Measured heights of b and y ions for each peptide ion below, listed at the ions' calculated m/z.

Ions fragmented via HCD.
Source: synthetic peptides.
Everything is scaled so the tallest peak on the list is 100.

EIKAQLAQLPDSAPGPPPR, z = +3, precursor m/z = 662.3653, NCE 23
233.642 4 y4++
243.134 2 b2
272.172 1 y2
310.679 40 y6++
346.198 2 y7++
369.224 4 y3
441.756 23 b8++
442.266 10 b4
466.277 5 y4
495.754 78 y10++
498.298 17 b9++
523.299 4 y5
552.296 18 y11++
570.325 2 b5
616.325 1 y12++
620.352 78 y6
647.854 1 b12++
651.844 2 y13++
683.372 11 b13++
691.389 5 y7
754.446 9 b7
778.421 6 y8
871.981 3 y17++
882.504 31 b8
893.448 6 y9
990.500 100 y10
995.588 28 b9
1103.584 6 y11
1365.737 8 b13

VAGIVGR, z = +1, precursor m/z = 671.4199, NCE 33
171.113 20 b2
175.119 100 y1
228.134 74 b3
232.140 19 y2
331.209 17 y3
341.218 93 b4
440.287 19 b5

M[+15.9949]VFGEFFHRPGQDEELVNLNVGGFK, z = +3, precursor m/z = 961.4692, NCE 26
147.113 15 y1
247.111 38 b2
394.180 38 b3
408.224 31 y4
507.293 15 y5
621.336 23 y6
848.462 31 y8
858.434 46 y16++
911.896 15 b15++
936.484 38 y17++
947.531 15 y9
968.438 15 b16++
1005.014 54 y18++
1017.973 15 b17++
1060.615 15 y10
1074.994 15 b18++
1078.548 31 y19++
1131.536 15 b19++
1152.082 62 y20++
1167.540 15 b9
1188.557 15 b20++
1216.603 31 y21++
1238.092 15 b21++
1245.114 77 y22++
1318.648 100 y23++
1368.647 8 b24++
1715.860 15 y16

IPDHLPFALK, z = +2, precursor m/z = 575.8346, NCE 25
147.113 8 y1
211.144 9 b2
260.197 4 y2
326.171 4 b3
413.253 8 y7++
446.240 2 b8++
463.230 5 b4
470.766 9 y8++
519.293 100 y9++
575.355 38 y5
688.439 4 y6
825.498 7 y7
891.472 6 b8
940.525 11 y8
1004.556 7 b9
1037.578 8 y9

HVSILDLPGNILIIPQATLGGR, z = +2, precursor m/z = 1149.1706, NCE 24
237.135 23 b2
289.162 9 y3
324.167 7 b3
437.251 9 b4
550.335 13 b5
665.362 38 b6
760.451 11 y15++
778.446 100 b7
799.442 94 y8
875.499 4 b8
912.526 37 y9
1025.610 10 y10
1138.694 16 y11
1159.647 12 b11
1251.778 5 y12
1272.731 7 b12
1365.821 7 y13
1385.815 24 b13
1422.843 7 y14
1498.899 44 b14
1519.896 89 y15
1632.979 22 y16
1748.006 7 y17
1861.091 6 y18